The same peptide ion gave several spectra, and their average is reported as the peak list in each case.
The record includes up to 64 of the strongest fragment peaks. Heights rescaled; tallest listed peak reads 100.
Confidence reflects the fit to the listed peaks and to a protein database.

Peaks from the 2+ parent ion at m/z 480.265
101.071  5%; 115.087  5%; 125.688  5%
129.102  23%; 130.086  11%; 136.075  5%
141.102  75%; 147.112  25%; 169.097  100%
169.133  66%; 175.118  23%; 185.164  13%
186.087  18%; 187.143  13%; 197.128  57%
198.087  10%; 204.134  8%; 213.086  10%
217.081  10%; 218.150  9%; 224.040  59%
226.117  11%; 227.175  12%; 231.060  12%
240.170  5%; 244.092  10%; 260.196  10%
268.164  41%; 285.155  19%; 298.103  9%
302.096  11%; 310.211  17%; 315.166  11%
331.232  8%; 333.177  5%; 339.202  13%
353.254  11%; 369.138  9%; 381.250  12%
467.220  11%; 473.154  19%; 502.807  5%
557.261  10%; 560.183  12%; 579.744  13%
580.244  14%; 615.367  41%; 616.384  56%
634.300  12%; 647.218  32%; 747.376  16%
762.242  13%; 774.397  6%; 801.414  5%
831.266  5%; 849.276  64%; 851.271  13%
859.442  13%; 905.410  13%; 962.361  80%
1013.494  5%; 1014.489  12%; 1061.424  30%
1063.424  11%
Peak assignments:
147.112: y(1) +K
218.150: y(2) +A
169.097: b(2) +AP
268.164: b(3) +V
381.250: b(4) +I
129.102: y(1)-H2O
130.086: y(1)-NH3
774.397: y(7)-NH3
141.102: a(2)
240.170: a(3)
353.254: a(4)
310.211: internal PVI
Interpretation: APVIM[Oxidation]DVAK (prob. 98%)
Modified residues: oxidation on M5
Theoretical neutral mass: 958.5158 Da
Matched intensity: 26%
Cleavages seen: 5 of 8
Stretches of unproven order: A1-P2, M5-V7

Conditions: The sample under study is from Escherichia coli. Fragmentation used: HCD.